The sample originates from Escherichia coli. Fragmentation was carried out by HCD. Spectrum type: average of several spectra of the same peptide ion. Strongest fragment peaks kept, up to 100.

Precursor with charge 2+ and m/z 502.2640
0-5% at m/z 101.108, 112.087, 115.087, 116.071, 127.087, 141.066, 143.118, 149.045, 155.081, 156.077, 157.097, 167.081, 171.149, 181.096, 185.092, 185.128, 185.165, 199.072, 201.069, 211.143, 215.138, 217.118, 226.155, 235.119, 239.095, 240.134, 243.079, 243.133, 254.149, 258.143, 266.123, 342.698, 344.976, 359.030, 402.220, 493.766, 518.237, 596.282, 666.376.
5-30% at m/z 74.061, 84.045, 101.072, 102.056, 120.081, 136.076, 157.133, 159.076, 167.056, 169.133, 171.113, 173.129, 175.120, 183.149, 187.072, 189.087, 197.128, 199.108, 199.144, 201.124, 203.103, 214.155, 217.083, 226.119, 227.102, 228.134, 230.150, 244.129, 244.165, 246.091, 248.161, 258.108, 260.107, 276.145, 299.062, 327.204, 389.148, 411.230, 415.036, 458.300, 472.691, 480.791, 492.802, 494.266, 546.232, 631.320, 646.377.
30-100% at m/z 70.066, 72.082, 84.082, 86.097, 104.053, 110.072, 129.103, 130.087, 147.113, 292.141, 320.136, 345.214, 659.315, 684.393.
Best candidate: E(-18.01)AHPEIPTK, probability 99%
Calculated mass: 1002.5134 Da; Explained intensity: 66%; Source protein: Lipoyl synthase (lipA, P60716); Location: 223-231; Taxon: Escherichia coli; Residues the ladder does not order: E1-A2, P4-E5
Matched peaks: 70.066 (immonium P), 74.061 (immonium T), 84.045 (a1), 84.082 (immonium K-NH3), 86.097 (immonium L/I), 101.108 (immonium K), 102.056 (immonium E), 110.072 (immonium H), 129.103 (y1-H2O), 130.087 (y1-NH3), 147.113 (y1), 155.081 (a2), 171.113 (PT-CO internal), 181.096 (PT-H2O internal), 183.149 (IP-CO internal), 199.108 (PT internal), 211.143 (IP internal), 215.138 (EI-CO internal), 227.102 (PE internal), 230.150 (y2-H2O), 235.119 (HP internal), 243.133 (EI internal), 248.161 (y2), 292.141 (a3), 320.136 (b3), 327.204 (y3-H2O), 342.698 (y6++), 345.214 (y3), 402.220 (y7-H2O++), 411.230 (y7++), 458.300 (y4), 518.237 (a5), 546.232 (b5), 631.320 (a6), 659.315 (b6), 684.393 (y6)